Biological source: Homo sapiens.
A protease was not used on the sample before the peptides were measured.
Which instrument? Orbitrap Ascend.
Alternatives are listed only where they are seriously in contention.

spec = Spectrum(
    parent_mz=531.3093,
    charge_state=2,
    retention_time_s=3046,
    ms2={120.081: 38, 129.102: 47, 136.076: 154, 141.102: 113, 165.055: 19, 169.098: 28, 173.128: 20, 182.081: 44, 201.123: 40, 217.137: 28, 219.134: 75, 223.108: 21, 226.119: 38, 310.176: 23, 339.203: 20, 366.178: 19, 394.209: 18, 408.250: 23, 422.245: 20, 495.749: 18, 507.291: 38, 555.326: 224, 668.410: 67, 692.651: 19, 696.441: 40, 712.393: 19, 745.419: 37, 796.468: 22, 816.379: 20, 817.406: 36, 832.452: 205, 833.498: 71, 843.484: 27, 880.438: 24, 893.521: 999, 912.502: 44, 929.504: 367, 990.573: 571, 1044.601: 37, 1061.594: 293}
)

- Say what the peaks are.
  a2 141.102 | b2 169.098 | internal PQ 226.119 | internal PQI 339.203 | b4 394.209 | b5 507.291 | y5 555.326 | y6 668.410 | y7 796.468 | y8 893.521 | y9 990.573

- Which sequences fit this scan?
  APPQIPSRPV (0.99)

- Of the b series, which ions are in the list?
  b2, b4 and b5.

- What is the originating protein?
  Dynamin-2 (DNM2, P50570), residues 827 to 836.